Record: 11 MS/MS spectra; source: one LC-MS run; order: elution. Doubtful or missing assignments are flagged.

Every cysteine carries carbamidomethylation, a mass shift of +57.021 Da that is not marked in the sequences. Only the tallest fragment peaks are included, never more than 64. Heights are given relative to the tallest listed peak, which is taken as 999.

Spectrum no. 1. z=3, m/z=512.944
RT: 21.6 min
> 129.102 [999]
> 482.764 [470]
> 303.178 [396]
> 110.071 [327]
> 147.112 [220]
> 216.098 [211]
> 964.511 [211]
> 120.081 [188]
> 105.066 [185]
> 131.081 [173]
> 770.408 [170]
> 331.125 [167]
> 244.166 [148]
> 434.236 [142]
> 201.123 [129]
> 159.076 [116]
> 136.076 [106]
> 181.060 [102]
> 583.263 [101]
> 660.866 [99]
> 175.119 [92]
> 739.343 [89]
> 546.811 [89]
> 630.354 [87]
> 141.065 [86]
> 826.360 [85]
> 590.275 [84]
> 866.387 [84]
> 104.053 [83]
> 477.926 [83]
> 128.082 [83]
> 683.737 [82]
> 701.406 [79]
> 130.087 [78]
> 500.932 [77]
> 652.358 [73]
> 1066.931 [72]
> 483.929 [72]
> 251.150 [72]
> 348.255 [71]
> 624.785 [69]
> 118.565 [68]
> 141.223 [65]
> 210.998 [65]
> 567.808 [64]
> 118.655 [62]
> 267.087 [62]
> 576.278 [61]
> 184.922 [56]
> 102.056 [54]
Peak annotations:
m/z 147.11: y1
m/z 770.41: y7
m/z 434.24: y8++
m/z 964.51: y9
m/z 482.76: y9++
m/z 546.81: y10++
m/z 660.87: y12++
m/z 216.10: b2
m/z 331.13: b3
m/z 129.10: y1-H2O
m/z 130.09: y1-NH3
m/z 652.36: y12-NH3++
m/z 102.06: Imm-E
Peptide matches:
#1 SQDLKPPPGREPSK picked at isotope +1, 0.99
Chemical formula: C66H110N20O22

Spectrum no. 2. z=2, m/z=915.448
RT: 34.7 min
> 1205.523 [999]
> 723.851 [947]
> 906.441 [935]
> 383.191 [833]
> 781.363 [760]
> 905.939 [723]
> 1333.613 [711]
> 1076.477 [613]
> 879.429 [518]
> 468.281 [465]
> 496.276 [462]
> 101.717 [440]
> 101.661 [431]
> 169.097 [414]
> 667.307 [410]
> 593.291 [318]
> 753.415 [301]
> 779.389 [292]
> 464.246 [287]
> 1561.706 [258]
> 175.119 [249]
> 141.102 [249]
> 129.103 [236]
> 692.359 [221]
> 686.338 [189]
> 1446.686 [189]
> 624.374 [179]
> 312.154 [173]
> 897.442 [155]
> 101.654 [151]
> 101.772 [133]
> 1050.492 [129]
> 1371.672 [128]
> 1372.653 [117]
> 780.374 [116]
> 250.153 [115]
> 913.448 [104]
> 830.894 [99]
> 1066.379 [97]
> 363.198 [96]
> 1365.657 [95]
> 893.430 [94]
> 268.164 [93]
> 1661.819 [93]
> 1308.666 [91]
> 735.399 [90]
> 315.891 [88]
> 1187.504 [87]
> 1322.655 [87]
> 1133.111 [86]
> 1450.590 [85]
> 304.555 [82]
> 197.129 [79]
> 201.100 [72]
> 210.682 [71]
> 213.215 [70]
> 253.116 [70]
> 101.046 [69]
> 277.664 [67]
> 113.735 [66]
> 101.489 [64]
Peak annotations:
m/z 175.12: y1
m/z 363.20: y3
m/z 464.25: y4
m/z 593.29: y5
m/z 692.36: y6
m/z 779.39: y7
m/z 1076.48: y9
m/z 1205.52: y10
m/z 1333.61: y11
m/z 667.31: y11++
m/z 1446.69: y12
m/z 723.85: y12++
m/z 1561.71: y13
m/z 781.36: y13++
m/z 830.89: y14++
m/z 879.43: y15++
m/z 169.10: b2
m/z 268.16: b3
m/z 383.19: b4
m/z 496.28: b5
m/z 624.37: b6
m/z 753.42: b7
m/z 913.45: b8
m/z 1050.49: b9
m/z 1365.66: b12
m/z 1187.50: y10-H2O
m/z 250.15: b3-H2O
m/z 735.40: b7-H2O
m/z 141.10: a2
m/z 468.28: a5
m/z 905.94: precursor-H2O++
m/z 906.44: precursor-NH3++
m/z 197.13: int. PV
m/z 312.15: int. PVD
Peptide matches:
#1 APVDIKECHSVETSTR picked at isotope +1, 0.99
Chemical formula: C75H125N23O28S

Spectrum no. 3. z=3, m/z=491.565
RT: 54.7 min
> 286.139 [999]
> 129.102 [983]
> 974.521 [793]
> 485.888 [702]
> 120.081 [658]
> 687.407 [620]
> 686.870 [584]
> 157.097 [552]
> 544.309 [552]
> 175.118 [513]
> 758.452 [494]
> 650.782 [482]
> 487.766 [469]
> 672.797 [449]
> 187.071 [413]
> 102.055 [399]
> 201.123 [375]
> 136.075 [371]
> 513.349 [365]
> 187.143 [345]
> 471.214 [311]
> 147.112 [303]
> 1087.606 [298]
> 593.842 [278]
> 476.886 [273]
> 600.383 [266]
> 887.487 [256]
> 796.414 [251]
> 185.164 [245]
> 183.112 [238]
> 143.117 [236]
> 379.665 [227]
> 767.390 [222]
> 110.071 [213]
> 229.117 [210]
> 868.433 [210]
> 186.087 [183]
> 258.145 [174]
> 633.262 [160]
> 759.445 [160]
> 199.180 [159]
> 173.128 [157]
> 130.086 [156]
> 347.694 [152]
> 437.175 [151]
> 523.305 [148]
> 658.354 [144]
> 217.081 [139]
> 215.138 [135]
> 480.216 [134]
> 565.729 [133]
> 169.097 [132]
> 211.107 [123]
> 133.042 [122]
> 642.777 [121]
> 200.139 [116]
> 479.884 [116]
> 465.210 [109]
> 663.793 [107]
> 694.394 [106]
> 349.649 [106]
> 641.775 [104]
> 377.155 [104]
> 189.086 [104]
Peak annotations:
m/z 175.12: y1
m/z 437.18: y7++
m/z 672.80: y12++
m/z 377.16: b7++
m/z 663.79: y12-H2O++
m/z 169.10: b2-NH3
m/z 485.89: precursor-NH3+++
m/z 102.06: Imm-E
m/z 120.08: Imm-F
Peptide matches:
#1 KGLTAEDVNNAFR with a calcium ion in place of two protons (+37.947 Da) (unlocalised), 0.25

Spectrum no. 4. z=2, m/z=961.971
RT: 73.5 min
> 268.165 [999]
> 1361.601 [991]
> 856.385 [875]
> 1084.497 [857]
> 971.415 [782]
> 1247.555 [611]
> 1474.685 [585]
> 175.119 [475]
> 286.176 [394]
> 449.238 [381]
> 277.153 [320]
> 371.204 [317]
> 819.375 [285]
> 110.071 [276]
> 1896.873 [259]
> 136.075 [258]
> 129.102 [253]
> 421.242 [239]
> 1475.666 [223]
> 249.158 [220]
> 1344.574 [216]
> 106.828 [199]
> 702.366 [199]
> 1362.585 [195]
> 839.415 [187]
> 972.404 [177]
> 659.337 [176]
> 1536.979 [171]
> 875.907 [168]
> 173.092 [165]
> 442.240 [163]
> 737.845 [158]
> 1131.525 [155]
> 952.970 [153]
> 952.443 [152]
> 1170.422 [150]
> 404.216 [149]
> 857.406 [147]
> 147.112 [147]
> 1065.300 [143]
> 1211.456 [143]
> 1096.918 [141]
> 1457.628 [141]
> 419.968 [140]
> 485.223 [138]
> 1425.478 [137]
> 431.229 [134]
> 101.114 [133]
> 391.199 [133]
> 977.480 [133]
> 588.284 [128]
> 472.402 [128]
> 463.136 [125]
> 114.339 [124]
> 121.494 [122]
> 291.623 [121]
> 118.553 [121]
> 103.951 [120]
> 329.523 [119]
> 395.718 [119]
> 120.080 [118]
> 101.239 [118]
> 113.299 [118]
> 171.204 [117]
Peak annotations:
m/z 147.11: y1
m/z 371.20: y3
m/z 442.24: y4
m/z 856.39: y9
m/z 971.42: y10
m/z 1084.50: y11
m/z 1247.56: y12
m/z 1361.60: y13
m/z 1474.69: y14
m/z 737.85: y14++
m/z 819.38: y15++
m/z 875.91: y16++
m/z 173.09: b2
m/z 286.18: b3
m/z 449.24: b4
m/z 839.42: b7
m/z 129.10: y1-H2O
m/z 1344.57: y13-NH3
m/z 268.17: b3-H2O
m/z 431.23: b4-H2O
m/z 659.34: b6-NH3
m/z 421.24: a4
m/z 952.97: precursor-H2O++
m/z 249.16: int. LY-CO
m/z 277.15: int. LY
m/z 110.07: Imm-H
m/z 136.08: Imm-Y
Peptide matches:
#1 ATLYLNYLN[+0.9840]GGGNEAHSK, 0.90
Chemical formula: C84H127N23O29

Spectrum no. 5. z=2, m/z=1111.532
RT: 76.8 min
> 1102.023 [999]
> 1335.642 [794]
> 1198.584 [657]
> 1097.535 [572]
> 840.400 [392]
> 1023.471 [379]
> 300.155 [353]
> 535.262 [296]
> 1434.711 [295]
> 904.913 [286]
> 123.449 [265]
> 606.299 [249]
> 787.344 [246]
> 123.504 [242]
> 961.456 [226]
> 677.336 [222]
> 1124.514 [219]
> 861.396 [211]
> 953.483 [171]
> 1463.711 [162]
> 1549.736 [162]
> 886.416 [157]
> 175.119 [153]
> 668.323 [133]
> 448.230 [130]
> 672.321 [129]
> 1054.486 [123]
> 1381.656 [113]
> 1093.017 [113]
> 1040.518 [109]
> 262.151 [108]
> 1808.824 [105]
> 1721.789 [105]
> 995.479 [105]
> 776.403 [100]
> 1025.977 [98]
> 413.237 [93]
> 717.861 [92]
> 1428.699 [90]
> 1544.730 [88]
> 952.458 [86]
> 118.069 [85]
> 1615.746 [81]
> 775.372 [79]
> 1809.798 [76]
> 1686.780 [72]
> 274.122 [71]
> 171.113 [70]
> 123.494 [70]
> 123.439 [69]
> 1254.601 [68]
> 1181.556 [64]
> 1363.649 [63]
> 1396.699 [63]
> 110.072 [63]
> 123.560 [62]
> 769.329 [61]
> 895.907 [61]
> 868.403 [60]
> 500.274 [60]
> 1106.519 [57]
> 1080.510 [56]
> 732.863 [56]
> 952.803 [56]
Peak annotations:
m/z 175.12: y1
m/z 262.15: y2
m/z 448.23: y3
m/z 535.26: y4
m/z 606.30: y5
m/z 677.34: y6
m/z 840.40: y7
m/z 953.48: y8
m/z 1040.52: y9
m/z 1097.54: y10
m/z 1198.58: y11
m/z 1335.64: y12
m/z 668.32: y12++
m/z 1434.71: y13
m/z 717.86: y13++
m/z 1549.74: y14
m/z 775.37: y14++
m/z 1721.79: y16
m/z 861.40: y16++
m/z 1808.82: y17
m/z 904.91: y17++
m/z 961.46: y18++
m/z 1025.98: y19++
m/z 1054.49: y20++
m/z 171.11: b2
m/z 300.16: b3
m/z 413.24: b4
m/z 500.27: b5
m/z 672.32: b7
m/z 787.34: b8
m/z 886.42: b9
m/z 1023.47: b10
m/z 1124.51: b11
m/z 1381.66: b14
m/z 1544.73: b15
m/z 1615.75: b16
m/z 1686.78: b17
m/z 1080.51: y10-NH3
m/z 895.91: y17-H2O++
m/z 952.46: y18-H2O++
m/z 769.33: b8-H2O
m/z 868.40: b9-H2O
m/z 1106.52: b11-H2O
m/z 1363.65: b14-H2O
m/z 995.48: a10
m/z 1102.02: precursor-H2O++
m/z 110.07: Imm-H
Peptide matches:
#1 LGELSGDDVHTGSIYAASWSR picked at isotope +1, 0.99
Chemical formula: C96H145N27O34

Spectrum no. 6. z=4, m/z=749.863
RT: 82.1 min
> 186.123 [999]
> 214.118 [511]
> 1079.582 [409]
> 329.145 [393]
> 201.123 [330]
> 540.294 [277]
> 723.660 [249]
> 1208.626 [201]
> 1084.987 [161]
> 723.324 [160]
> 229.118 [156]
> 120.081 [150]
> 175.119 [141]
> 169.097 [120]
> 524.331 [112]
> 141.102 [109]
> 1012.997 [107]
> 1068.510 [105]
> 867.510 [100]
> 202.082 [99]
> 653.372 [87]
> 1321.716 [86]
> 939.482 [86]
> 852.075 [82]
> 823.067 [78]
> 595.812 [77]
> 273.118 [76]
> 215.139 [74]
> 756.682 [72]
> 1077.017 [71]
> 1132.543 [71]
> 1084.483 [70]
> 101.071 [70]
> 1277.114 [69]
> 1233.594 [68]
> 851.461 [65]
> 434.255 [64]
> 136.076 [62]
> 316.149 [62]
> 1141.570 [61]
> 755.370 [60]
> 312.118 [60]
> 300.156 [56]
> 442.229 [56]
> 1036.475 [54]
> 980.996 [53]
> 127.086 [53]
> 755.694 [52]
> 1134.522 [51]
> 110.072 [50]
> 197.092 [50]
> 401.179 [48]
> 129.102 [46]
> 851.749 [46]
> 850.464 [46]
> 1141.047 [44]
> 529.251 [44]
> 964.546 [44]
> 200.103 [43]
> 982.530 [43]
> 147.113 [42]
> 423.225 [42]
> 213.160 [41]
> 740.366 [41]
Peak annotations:
m/z 175.12: y1
m/z 524.33: y4
m/z 653.37: y5
m/z 867.51: y7
m/z 434.26: y7++
m/z 982.53: y8
m/z 1079.58: y9
m/z 540.29: y9++
m/z 1208.63: y10
m/z 1321.72: y11
m/z 939.48: y16++
m/z 1013.00: y17++
m/z 1077.02: y18++
m/z 1141.05: y19++
m/z 1233.59: y22++
m/z 1277.11: y23++
m/z 851.75: y23+++
m/z 214.12: b2
m/z 329.15: b3
m/z 442.23: b4
m/z 595.81: y10-H2O++
m/z 981.00: y17-CH4SO++
m/z 1068.51: y18-NH3++
m/z 1132.54: y19-NH3++
m/z 197.09: b2-NH3
m/z 312.12: b3-NH3
m/z 186.12: a2
m/z 200.10: int. AQ
m/z 201.12: int. LS
m/z 202.08: int. SGG
m/z 213.16: int. LV
m/z 215.14: int. TL
m/z 229.12: int. DL
m/z 273.12: int. SAN
m/z 316.15: int. DLS
m/z 101.07: Imm-Q
m/z 110.07: Imm-H
m/z 120.08: Imm-F
Peptide matches:
#1 NVDLSGGAQQM[+15.9949]SANHFIEPDTLEHLVR picked at isotope +2, 0.95
Chemical formula: C127H200N38O44S

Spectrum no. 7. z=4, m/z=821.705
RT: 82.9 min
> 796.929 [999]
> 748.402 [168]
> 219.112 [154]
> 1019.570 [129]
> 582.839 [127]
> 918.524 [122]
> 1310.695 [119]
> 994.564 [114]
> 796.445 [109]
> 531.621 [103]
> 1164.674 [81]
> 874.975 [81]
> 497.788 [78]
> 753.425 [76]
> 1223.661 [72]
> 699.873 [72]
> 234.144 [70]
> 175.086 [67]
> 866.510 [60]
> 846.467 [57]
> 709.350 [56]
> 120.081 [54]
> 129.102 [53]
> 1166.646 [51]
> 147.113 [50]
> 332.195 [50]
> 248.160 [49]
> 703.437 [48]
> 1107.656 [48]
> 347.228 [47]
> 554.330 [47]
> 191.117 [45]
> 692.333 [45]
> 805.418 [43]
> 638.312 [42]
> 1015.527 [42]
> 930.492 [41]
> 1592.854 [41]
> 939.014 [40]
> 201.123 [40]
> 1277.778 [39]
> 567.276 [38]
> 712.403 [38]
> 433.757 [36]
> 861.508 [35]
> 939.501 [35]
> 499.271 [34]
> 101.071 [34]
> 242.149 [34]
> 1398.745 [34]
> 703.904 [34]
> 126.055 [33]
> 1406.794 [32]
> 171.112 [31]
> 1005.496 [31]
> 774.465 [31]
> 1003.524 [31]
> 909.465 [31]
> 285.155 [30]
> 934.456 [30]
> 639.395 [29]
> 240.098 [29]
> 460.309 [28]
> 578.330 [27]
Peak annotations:
m/z 147.11: y1
m/z 248.16: y2
m/z 1015.53: y9
m/z 1398.75: y13
m/z 699.87: y13++
m/z 748.40: y14++
m/z 499.27: y14+++
m/z 1592.85: y15
m/z 796.93: y15++
m/z 531.62: y15+++
m/z 846.47: y16++
m/z 874.98: y17++
m/z 1003.52: y19++
m/z 753.43: b7
m/z 866.51: b8
m/z 433.76: b8++
m/z 994.56: b9
m/z 497.79: b9++
m/z 1107.66: b10
m/z 554.33: b10++
m/z 1164.67: b11
m/z 582.84: b11++
m/z 1406.79: b13
m/z 703.90: b13++
m/z 796.45: b15++
m/z 129.10: y1-H2O
m/z 930.49: y18-NH3++
m/z 171.11: int. AV
m/z 242.15: int. LQ
m/z 285.16: int. QGV
m/z 578.33: int. PPPSAK
m/z 101.07: Imm-Q
Peptide matches:
#1 SELRPAVLQLGLEQGVPPPSAKPEADELITK picked at isotope +1, 0.99
Chemical formula: C146H244N38O47

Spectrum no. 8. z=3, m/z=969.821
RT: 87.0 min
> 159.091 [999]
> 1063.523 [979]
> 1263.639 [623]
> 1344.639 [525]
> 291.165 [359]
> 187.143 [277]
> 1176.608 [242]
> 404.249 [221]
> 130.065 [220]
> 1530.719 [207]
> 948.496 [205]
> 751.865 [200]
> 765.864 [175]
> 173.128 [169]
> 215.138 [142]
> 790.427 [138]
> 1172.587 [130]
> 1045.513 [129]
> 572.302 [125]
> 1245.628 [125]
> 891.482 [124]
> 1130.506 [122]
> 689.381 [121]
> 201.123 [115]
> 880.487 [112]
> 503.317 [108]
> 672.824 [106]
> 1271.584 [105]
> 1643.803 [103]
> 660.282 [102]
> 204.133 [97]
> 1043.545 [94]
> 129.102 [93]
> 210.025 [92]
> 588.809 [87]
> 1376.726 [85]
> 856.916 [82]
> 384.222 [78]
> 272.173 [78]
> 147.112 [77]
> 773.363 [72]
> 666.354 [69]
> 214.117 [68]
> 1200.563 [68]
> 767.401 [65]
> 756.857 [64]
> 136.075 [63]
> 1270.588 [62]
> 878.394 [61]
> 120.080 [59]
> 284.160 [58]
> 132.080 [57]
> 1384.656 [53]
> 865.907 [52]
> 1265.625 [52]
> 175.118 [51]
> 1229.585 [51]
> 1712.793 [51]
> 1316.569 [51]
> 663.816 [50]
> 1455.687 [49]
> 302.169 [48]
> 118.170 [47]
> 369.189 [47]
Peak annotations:
m/z 147.11: y1
m/z 204.13: y2
m/z 291.17: y3
m/z 404.25: y4
m/z 503.32: y5
m/z 689.38: y7
m/z 790.43: y8
m/z 891.48: y9
m/z 948.50: y10
m/z 1063.52: y11
m/z 1176.61: y12
m/z 588.81: y12++
m/z 1263.64: y13
m/z 1376.73: y14
m/z 215.14: b2
m/z 302.17: b3
m/z 666.35: b7
m/z 767.40: b8
m/z 880.49: b9
m/z 1043.55: b10
m/z 1172.59: b11
m/z 1344.64: b13
m/z 672.82: b13++
m/z 1530.72: b14
m/z 765.86: b14++
m/z 1643.80: b15
m/z 129.10: y1-H2O
m/z 1045.51: y11-H2O
m/z 1245.63: y13-H2O
m/z 284.16: b3-H2O
m/z 663.82: b13-H2O++
m/z 756.86: b14-H2O++
m/z 856.92: b16-H2O++
m/z 187.14: a2
m/z 173.13: int. LS-CO
m/z 201.12: int. LS
m/z 136.08: Imm-Y
m/z 159.09: Imm-W
Peptide matches:
#1 TLSAGVHTLYEGDWISLN[+0.9840]GTTGEVISGK picked at isotope +1, 0.90
Chemical formula: C128H200N32O45

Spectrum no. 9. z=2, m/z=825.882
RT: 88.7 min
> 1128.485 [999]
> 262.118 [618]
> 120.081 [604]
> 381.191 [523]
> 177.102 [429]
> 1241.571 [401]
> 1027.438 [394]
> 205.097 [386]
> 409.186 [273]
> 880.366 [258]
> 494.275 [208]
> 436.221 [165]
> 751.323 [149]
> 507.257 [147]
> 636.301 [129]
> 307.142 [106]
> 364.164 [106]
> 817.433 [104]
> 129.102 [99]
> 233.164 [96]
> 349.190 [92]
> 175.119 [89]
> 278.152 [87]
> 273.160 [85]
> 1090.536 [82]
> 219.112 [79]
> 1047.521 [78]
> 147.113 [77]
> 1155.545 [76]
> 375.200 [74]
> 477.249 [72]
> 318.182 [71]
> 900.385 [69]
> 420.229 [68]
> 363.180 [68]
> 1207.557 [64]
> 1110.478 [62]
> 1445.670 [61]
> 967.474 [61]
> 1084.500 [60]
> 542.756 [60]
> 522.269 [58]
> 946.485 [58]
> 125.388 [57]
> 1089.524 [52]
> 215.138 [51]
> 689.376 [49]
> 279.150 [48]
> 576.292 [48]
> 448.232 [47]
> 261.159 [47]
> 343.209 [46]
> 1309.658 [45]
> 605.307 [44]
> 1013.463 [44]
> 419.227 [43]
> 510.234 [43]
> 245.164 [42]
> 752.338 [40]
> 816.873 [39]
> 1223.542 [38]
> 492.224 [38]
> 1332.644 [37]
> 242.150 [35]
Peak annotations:
m/z 147.11: y1
m/z 278.15: y2
m/z 349.19: y3
m/z 436.22: y4
m/z 507.26: y5
m/z 636.30: y6
m/z 751.32: y7
m/z 880.37: y8
m/z 1027.44: y9
m/z 1128.49: y10
m/z 1241.57: y11
m/z 1445.67: y13
m/z 205.10: b2
m/z 262.12: b3
m/z 409.19: b4
m/z 522.27: b5
m/z 129.10: y1-H2O
m/z 1110.48: y10-H2O
m/z 605.31: b6-H2O
m/z 177.10: a2
m/z 381.19: a4
m/z 494.28: a5
m/z 215.14: int. IT
m/z 233.16: int. FI-CO
m/z 261.16: int. FI
m/z 318.18: int. GFI
m/z 419.23: int. GFIT
m/z 120.08: Imm-F
Peptide matches:
#1 GFGFITFEDEASAMK picked at isotope +1, 0.99
Chemical formula: C75H108N16O24S

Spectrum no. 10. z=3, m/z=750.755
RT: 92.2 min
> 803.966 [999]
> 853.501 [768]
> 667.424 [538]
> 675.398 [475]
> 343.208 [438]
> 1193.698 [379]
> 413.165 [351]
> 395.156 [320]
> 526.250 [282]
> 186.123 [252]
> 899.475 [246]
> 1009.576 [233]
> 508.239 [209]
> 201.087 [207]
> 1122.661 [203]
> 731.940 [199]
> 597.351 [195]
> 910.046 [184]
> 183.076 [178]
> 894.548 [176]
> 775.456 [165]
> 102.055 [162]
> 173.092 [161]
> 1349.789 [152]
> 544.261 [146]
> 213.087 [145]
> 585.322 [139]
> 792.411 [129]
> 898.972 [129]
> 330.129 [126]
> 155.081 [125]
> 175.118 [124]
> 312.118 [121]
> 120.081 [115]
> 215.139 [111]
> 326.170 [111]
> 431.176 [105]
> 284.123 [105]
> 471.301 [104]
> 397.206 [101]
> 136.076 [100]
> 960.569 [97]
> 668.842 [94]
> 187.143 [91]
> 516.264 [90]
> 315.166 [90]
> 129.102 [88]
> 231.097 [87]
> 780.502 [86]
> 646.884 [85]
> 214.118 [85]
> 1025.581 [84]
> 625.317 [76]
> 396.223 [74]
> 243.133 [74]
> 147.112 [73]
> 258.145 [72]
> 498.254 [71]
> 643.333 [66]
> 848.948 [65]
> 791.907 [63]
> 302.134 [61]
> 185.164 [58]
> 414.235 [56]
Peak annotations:
m/z 175.12: y1
m/z 343.21: y3
m/z 471.30: y4
m/z 667.42: y6
m/z 780.50: y7
m/z 894.55: y8
m/z 1009.58: y9
m/z 1122.66: y10
m/z 1193.70: y11
m/z 597.35: y11++
m/z 646.88: y12++
m/z 1349.79: y13
m/z 675.40: y13++
m/z 731.94: y14++
m/z 775.46: y15++
m/z 803.97: y16++
m/z 853.50: y17++
m/z 910.05: y18++
m/z 960.57: y19++
m/z 201.09: b2
m/z 330.13: b3
m/z 431.18: b4
m/z 544.26: b5
m/z 643.33: b6
m/z 183.08: b2-H2O
m/z 312.12: b3-H2O
m/z 413.17: b4-H2O
m/z 526.25: b5-H2O
m/z 625.32: b6-H2O
m/z 102.06: a1
m/z 173.09: a2
m/z 302.13: a3
m/z 516.26: a5
m/z 187.14: int. TL-CO
m/z 213.09: int. ET-H2O
m/z 215.14: int. TL
m/z 231.10: int. ET
m/z 258.15: int. GSI
m/z 315.17: int. GSIG
Peptide matches:
#1 EAETLVGSIGVALDNLPVKPAR picked at isotope +1, 0.99
Chemical formula: C99H169N27O32

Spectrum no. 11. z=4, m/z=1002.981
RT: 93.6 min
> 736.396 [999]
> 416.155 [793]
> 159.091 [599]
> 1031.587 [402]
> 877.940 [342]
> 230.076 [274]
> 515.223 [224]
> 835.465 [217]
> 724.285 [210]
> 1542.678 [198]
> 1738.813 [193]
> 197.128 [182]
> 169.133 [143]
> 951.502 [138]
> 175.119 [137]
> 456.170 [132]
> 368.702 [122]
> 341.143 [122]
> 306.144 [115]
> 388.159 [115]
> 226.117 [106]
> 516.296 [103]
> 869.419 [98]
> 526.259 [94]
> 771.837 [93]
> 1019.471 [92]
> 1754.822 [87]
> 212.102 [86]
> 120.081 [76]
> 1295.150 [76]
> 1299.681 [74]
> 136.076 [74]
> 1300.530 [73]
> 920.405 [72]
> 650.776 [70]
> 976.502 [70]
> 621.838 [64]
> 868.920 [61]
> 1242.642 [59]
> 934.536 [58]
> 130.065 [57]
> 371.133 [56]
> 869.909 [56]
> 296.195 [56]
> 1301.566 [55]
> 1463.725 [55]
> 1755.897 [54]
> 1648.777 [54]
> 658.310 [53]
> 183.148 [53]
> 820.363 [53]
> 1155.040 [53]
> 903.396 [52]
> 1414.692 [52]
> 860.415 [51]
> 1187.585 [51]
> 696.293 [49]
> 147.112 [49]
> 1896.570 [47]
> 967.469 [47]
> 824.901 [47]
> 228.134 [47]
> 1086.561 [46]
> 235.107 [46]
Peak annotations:
m/z 175.12: y1
m/z 526.26: y4
m/z 736.40: y6
m/z 368.70: y6++
m/z 835.47: y7
m/z 934.54: y8
m/z 1031.59: y9
m/z 516.30: y9++
m/z 621.84: y11++
m/z 877.94: y16++
m/z 230.08: b2
m/z 416.16: b3
m/z 515.22: b4
m/z 869.42: y16-NH3++
m/z 388.16: a3
m/z 169.13: int. VP-CO
m/z 197.13: int. VP
m/z 212.10: int. PN
m/z 226.12: int. PQ
m/z 296.20: int. PVV
m/z 341.14: int. PQD
m/z 456.17: int. PQDD
m/z 120.08: Imm-F
m/z 136.08: Imm-Y
m/z 159.09: Imm-W
Peptide matches:
#1 DNWVPFNERPEWEDLEPVPQDDGPNPVVPISYTR picked at isotope +2, 0.85
Chemical formula: C181H260N46O58

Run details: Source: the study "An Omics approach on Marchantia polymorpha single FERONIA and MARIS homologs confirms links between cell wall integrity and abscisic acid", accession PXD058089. Sample from Marchantia polymorpha. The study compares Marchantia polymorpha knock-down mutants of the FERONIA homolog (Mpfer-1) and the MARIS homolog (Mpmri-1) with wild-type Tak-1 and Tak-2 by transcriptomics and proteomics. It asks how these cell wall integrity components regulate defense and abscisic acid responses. Experimental condition: run type: fraction series; material: thallus with rhizoids; pooled conditions: Tak-1, Tak-2, Mpfer-1, Mpmri-1; extract: strong cation exchange fractionation; fraction: SCX fraction 8. The protease used was trypsin. Run on Q Exactive Plus, fragmented with HCD.